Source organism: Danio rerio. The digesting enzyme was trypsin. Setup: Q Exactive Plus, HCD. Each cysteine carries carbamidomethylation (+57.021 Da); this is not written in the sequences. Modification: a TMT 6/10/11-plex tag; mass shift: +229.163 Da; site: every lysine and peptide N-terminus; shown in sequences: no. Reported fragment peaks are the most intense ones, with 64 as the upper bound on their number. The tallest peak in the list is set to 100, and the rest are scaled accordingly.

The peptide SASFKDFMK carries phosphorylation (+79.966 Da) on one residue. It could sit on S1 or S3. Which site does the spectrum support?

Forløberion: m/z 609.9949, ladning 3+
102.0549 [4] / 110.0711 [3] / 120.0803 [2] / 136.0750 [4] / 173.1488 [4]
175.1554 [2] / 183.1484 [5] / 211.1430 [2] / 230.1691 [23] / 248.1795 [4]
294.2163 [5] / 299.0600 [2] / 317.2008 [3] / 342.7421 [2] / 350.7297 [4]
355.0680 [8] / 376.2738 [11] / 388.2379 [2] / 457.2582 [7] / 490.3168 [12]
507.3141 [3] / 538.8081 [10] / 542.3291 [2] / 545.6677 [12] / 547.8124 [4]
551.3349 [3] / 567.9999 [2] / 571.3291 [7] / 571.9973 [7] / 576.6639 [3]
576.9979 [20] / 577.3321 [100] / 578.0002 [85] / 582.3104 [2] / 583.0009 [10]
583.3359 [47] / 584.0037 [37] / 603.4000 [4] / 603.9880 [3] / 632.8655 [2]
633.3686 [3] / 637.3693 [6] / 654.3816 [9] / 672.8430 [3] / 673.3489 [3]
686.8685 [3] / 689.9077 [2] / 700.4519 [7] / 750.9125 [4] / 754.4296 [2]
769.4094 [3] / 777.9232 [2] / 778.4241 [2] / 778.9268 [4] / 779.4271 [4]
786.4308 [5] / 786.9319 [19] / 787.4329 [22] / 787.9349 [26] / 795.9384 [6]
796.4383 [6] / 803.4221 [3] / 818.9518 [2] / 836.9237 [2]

The fragment evidence, b1 at 317.2008 and b2 at 388.2379, agrees with S3 but not with S1. Position of the modification: S3. Written out: SAS[Phospho]FKDFMK.

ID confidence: 0.99
Marked peaks: Imm-F = 120.0803 | cleaved tag = 230.1691 | b1 = 317.2008 | y1 = 376.2738 | b2 = 388.2379 | b3-98 = 457.2582 | y2 = 507.3141 | b6-98^2 = 538.8081 | parent-98^3 = 577.3321 | parent-18^3 = 603.9880 | y6^2 = 637.3693 | y3 = 654.3816 | y4 = 769.4094